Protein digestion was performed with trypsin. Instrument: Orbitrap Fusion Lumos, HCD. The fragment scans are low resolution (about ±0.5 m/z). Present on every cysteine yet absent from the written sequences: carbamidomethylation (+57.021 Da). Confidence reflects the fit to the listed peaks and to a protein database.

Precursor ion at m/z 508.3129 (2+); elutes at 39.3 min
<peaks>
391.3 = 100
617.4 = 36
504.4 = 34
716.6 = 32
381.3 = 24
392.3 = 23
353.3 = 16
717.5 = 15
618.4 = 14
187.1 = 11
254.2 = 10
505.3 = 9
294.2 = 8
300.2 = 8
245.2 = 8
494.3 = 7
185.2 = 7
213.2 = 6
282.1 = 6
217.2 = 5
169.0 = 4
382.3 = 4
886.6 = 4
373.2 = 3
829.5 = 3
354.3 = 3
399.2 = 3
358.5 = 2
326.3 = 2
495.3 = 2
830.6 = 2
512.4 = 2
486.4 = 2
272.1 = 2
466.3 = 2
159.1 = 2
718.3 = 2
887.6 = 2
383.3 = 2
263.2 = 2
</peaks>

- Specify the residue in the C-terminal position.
  K = lysine.

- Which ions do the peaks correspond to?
  391.3: y3 | 617.4: y5 | 504.4: y4 | 716.6: y6 | 381.3: b4-18 | 392.3: y3 isotope | 717.5: y6 isotope | 618.4: y5 isotope | 187.1: b2 | 505.3: y4 isotope | 294.2: y2 | 300.2: b3 | 494.3: b5-18 | 282.1: b3-18 | 169.0: b2-18 | 886.6: y8 | 373.2: y3-18 | 829.5: y7 | 399.2: b4 | 830.6: y7 isotope | 512.4: b5 | 159.1: a2 | 887.6: y8 isotope

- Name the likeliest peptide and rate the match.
  EGIVLIPFK [0.99]